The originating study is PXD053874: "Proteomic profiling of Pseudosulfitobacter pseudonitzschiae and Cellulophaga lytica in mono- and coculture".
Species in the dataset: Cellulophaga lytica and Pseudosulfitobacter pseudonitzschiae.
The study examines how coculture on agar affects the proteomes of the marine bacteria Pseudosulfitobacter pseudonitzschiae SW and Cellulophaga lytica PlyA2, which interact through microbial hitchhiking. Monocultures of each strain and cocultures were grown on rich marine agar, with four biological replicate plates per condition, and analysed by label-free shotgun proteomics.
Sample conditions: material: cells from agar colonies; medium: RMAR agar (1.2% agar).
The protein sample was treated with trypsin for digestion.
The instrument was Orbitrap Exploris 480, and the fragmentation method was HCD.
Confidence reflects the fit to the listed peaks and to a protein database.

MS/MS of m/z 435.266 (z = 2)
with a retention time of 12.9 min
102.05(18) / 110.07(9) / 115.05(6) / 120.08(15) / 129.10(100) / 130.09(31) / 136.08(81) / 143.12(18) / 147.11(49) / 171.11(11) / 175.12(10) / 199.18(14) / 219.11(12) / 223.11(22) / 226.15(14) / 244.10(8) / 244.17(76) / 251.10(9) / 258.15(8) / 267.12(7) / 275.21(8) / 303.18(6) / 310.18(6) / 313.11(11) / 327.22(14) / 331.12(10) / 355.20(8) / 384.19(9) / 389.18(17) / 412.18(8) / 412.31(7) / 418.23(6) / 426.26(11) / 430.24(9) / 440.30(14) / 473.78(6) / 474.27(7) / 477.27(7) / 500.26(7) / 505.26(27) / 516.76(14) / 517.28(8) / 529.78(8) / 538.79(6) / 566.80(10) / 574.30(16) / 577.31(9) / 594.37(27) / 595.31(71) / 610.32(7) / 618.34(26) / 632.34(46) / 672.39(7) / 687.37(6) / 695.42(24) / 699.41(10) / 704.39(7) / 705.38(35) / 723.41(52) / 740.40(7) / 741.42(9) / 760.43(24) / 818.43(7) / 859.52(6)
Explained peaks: {"102.05": "immonium E", "129.10": "y1-H2O", "130.09": "y1-NH3", "143.12": "a2", "147.11": "y1", "171.11": "b2", "258.15": "y2-H2O", "327.22": "b3", "412.31": "a4", "426.26": "precursor-H2O 2+", "440.30": "b4", "594.37": "b6", "695.42": "a7", "699.41": "y6", "723.41": "b7"}
Proposed peptide: AVRIPGEK (very strong)
Modified residues: none; Matched intensity: 34%